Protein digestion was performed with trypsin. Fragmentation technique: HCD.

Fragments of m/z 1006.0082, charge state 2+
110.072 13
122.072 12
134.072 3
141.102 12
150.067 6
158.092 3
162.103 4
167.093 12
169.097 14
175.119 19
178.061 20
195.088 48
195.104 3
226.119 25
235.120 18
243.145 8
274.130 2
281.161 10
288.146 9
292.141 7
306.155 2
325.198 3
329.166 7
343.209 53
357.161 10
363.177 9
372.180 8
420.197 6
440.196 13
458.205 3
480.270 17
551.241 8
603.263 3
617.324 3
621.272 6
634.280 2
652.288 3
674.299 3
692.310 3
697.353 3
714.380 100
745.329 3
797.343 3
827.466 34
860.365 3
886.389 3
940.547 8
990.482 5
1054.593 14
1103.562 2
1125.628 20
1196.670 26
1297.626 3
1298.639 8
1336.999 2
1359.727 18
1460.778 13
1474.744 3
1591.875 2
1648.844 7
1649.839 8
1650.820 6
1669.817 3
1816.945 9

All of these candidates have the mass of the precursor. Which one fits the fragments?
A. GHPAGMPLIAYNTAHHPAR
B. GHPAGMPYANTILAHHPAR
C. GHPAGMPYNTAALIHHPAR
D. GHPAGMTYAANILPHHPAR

D; GHPAGMTYAANILPHHPAR.

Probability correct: 0.99
Identified fragments:
* 175.12 = y1 +R
* 343.21 = y3 +PA
* 480.27 = y4 +H
* 617.32 = y5 +H
* 714.38 = y6 +P
* 827.47 = y7 +L
* 940.55 = y8 +I
* 1054.59 = y9 +N
* 1125.63 = y10 +A
* 1196.67 = y11 +A
* 1359.73 = y12 +Y
* 1460.78 = y13 +T
* 1648.84 = y15 +GM
* 1816.95 = y17 +PA
* 195.09 = b2 +GH
* 292.14 = b3 +P
* 363.18 = b4 +A
* 420.20 = b5 +G
* 551.24 = b6 +M
* 652.29 = b7 +T
* 886.39 = b9 +YA
* 158.09 = y1-NH3
* 325.20 = y3-H2O
* 697.35 = y6-NH3
* 274.13 = b3-H2O
* 634.28 = b7-H2O
* 797.34 = b8-H2O
* 167.09 = a2
* 141.10 = int(PA-CO)
* 169.10 = int(PA)
* 226.12 = int(PAG)
* 235.12 = int(HP)
* 306.16 = int(HPA)
* 357.16 = int(PAGM)
* 372.18 = int(PHH)
* 458.21 = int(PAGMT)
* 621.27 = int(PAGMTY)
* 110.07 = H immonium
* 1649.84 = y15 isotope